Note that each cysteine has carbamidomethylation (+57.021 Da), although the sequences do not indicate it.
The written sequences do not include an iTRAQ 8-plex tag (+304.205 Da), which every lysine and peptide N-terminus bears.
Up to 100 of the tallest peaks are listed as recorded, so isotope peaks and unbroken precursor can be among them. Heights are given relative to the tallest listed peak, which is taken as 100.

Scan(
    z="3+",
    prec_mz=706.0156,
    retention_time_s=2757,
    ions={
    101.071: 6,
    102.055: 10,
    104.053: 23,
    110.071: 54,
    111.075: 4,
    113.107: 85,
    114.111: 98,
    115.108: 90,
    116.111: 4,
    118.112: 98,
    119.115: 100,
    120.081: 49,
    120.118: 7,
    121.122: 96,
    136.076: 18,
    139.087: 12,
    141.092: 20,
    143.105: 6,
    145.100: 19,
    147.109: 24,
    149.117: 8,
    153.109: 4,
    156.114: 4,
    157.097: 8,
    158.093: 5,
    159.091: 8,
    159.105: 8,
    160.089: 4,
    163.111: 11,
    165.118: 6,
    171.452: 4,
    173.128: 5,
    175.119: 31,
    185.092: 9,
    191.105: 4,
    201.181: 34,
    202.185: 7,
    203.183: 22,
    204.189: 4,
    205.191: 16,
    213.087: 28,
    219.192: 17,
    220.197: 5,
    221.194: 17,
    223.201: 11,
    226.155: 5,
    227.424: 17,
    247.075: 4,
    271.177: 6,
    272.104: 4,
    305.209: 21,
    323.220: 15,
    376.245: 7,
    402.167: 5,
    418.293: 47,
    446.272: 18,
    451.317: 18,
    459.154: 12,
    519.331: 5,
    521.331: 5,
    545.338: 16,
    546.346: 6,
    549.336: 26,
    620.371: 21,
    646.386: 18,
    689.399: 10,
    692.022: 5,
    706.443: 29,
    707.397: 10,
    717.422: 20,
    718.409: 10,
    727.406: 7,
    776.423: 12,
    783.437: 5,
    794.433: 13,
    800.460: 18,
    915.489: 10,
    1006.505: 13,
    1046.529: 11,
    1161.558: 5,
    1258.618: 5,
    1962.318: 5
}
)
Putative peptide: IMASSPDM[Oxidation]DMATVSALR (55%); or IMASSPDMDM[Oxidation]ATVSALR (40%)
The site of the modification is ambiguous.
Ions assigned (best match): 175.119 y1+, 446.272 y4+, 545.338 y5+, 646.386 y6+, 717.422 y7+, 418.293 b1+, 549.336 b2+, 620.371 b3+, 794.433 b5+, 1006.505 b7+, 158.093 y1-NH3+, 271.177 y2-NH3+, 1046.529 y10-CH4SO+, 1161.558 y11-CH4SO+, 689.399 b4-H2O+, 776.423 b5-H2O+, 104.053 immonium M, 305.209 tag ion, 113.107 reporter ion, 114.111 reporter ion, 115.108 reporter ion, 116.111 reporter ion, 118.112 reporter ion, 119.115 reporter ion, 120.118 reporter ion, 121.122 reporter ion, 546.346 y5+ iso1

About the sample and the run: The analysed material came from Capra hircus. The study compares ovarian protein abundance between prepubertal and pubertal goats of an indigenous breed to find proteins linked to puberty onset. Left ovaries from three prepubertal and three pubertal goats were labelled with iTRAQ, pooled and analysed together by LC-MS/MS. Ovarian proteins extracted, trypsin digested, iTRAQ labelled and pooled; Easy-nLC 1200 C18 nano-LC (60 min gradient) coupled to Orbitrap Exploris 480, nano-ESI positive, data-dependent acquisition with HCD. Sample conditions: strain: Anhui white goat; material: ovary; itraq mix: prepubertal and pubertal ovaries. The peptides come from proteins digested with trypsin.